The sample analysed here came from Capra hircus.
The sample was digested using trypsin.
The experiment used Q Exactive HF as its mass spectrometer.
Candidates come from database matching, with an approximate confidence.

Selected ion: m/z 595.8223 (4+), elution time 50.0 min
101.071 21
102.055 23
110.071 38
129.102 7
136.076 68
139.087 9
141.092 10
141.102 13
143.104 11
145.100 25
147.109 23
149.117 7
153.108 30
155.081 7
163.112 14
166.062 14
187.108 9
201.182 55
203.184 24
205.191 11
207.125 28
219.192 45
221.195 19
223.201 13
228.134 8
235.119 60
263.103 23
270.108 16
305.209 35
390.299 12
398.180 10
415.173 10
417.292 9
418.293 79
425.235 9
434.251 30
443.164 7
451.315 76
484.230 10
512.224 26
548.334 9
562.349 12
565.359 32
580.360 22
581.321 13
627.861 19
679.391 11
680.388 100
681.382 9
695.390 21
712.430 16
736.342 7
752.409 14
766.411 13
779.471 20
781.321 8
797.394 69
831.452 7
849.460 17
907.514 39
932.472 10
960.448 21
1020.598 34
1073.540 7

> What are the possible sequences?
#1 [iTRAQ8plex]-IFDVQLPHYNPGDEK[iTRAQ8plex], 0.99

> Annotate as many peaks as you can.
101.071 is imm(Q), 102.055 is imm(E), 110.071 is imm(H), 136.076 is imm(Y), 155.081 is int. PG, 207.125 is int. PH-CO, 228.134 is int. VQ, 235.119 is int. PH, 263.103 is int. FD, 270.108 is int. PGD, 305.209 is intact tag, 390.299 is a1+, 398.180 is int. PHY, 415.173 is int. HYN, 418.293 is b1+, 425.235 is y5++, 451.315 is y1+, 512.224 is int. PHYN, 562.349 is y2-H2O+, 565.359 is b2+, 580.360 is y2+, 627.861 is b8++, 680.388 is b3+, 695.390 is y3+, 752.409 is y4+, 766.411 is b10++, 779.471 is b4+, 831.452 is y5-H2O+, 849.460 is y5+, 907.514 is b5+, 1020.598 is b6+

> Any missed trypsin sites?
Missed sites: 0.

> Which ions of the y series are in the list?
y1, y2, y3, y4 and y5.

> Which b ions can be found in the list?
b1, b2, b3, b4, b5, b6, b8 and b10.